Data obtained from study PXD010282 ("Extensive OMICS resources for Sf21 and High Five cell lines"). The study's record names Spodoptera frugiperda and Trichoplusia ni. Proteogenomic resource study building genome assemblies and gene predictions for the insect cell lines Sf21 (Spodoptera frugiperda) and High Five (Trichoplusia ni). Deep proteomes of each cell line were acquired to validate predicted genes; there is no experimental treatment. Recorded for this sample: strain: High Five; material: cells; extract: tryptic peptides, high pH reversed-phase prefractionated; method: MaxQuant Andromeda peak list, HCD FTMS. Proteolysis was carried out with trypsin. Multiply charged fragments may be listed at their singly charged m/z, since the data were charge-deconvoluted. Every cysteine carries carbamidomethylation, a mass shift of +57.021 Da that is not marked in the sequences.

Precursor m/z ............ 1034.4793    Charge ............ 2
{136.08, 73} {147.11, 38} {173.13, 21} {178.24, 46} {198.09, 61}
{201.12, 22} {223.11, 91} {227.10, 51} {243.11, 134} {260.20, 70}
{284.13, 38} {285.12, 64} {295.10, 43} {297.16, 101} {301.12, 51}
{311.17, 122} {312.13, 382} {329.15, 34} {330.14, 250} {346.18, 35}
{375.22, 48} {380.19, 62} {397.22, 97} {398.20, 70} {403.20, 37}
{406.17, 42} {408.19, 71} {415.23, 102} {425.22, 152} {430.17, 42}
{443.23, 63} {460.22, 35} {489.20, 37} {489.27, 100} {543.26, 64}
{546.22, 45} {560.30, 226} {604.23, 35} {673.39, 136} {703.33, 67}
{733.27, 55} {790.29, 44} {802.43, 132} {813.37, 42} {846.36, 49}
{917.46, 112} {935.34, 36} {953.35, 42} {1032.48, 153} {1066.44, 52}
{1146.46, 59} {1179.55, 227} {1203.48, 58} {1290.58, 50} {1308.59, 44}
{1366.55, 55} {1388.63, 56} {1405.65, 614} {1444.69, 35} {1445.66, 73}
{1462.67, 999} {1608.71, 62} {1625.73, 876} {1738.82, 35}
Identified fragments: Y immonium at 136.08; y1 at 147.11; SI-CO internal at 173.13; SI internal at 201.12; PE internal at 227.10; b3 at 243.11; y2 at 260.20; GPE internal at 284.13; AND internal at 301.12; b4-H2O at 312.13; b4 at 330.14; y3 at 375.22; a5 at 415.23; b5-H2O at 425.22; b5 at 443.23; PEFD internal at 489.20; y4 at 489.27; y5 at 560.30; PEFDD internal at 604.23; y6 at 673.39; y12++ at 703.33; PEFDDE internal at 733.27; y7 at 802.43; y14++ at 813.37; y8 at 917.46; y9 at 1032.48; y10 at 1179.55; y11-H2O at 1290.58; y11 at 1308.59; y12-NH3 at 1388.63; y12 at 1405.65; y13-NH3 at 1445.66; y13 at 1462.67; y14-NH3 at 1608.71; y14 at 1625.73; y15 at 1738.82
Interpretation: GGQSIYGPEFDDEIANDLK
How sure: confident
Other contenders: none found
Modified residues: none
Chemical formula: C90H134N22O34
Monoisotopic mass: 2066.9433 Da
Error: +0.4 ppm
Share of listed intensity explained: 78%
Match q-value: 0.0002
Species: Trichoplusia ni
Order not shown by the fragments: G1-Q3